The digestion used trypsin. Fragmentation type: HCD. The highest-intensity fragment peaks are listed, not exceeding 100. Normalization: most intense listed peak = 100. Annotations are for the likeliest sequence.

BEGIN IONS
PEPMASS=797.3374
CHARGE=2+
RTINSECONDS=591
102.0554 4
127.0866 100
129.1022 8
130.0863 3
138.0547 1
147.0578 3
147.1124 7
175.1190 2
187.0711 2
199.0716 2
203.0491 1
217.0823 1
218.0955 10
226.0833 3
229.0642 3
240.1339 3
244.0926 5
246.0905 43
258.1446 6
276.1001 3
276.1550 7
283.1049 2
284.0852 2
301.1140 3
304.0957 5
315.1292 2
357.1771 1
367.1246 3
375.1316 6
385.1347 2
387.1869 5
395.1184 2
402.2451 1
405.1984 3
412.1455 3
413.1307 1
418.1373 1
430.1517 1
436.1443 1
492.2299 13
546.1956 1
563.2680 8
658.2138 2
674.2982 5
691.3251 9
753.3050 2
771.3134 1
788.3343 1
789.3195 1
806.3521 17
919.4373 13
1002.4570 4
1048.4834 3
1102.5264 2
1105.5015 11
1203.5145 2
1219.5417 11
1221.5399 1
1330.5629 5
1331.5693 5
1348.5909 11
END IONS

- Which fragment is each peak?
  246.0905 [b2], 806.3521 [y7], 492.2299 [y4], 919.4373 [y8], 1105.5015 [y10], 1219.5417 [y11], 1348.5909 [y12], 218.0955 [a2], 691.3251 [y6], 563.2680 [y5], 129.1022 [y1-H2O], 147.1124 [y1], 276.1550 [y2], 258.1446 [y2-H2O], 375.1316 [b3], 387.1869 [y3-H2O], 674.2982 [y6-NH3], 1331.5693 [y12-NH3], 244.0926 [EN internal], 102.0554 [Imm-E], 1048.4834 [y9], 226.0833 [EN-H2O internal], 405.1984 [y3], 130.0863 [y1-NH3], 301.1140 [ENG internal], 187.0711 [GE internal], 283.1049 [ENG-H2O internal], 199.0716 [SE-H2O internal], 658.2138 [b6-NH3], 315.1292 [DQA internal], 789.3195 [y7-NH3], 546.1956 [b5], 217.0823 [SE internal], 357.1771 [IDQ internal]

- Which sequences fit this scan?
  [+43.0058]-AMENGEIDQASEEK
Conf.: 99%